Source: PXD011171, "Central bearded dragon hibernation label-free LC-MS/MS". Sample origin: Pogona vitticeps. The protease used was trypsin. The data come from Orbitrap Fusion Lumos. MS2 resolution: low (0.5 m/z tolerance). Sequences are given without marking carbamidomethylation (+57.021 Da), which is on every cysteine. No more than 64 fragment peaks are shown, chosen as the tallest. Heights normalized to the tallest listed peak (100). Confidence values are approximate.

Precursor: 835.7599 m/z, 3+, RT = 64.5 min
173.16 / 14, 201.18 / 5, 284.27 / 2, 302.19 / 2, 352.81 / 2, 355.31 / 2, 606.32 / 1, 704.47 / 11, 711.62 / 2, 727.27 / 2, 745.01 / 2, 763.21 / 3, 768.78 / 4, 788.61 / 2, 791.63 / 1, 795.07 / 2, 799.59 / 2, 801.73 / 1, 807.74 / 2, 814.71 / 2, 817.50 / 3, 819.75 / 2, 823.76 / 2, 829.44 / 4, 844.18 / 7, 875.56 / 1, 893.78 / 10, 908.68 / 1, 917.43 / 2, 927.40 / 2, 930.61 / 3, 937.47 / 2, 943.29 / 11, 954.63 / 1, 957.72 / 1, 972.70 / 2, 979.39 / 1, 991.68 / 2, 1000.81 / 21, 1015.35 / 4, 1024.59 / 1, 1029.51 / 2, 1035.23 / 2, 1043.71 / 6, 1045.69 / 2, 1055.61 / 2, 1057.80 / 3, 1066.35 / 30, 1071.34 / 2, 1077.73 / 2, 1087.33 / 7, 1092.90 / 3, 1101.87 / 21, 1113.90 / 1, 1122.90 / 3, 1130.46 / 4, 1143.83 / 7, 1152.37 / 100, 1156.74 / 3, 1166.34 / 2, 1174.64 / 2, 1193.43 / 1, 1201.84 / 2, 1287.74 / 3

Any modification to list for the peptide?
No reportable modification.

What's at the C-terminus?
Arginine, R.

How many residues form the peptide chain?
23 amino acid residues.

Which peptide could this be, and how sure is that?
SSSASGPEQQMKLEDILPLAFTR, 0.99

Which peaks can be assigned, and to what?
704.47 y6+, 817.50 y7+, 930.61 y8+, 1015.35 y17++, 1043.71 y18++, 1045.69 y9+, 1087.33 y19++, 1122.90 y20++, 1156.74 y10-H2O+, 1174.64 y10+, 1287.74 y11+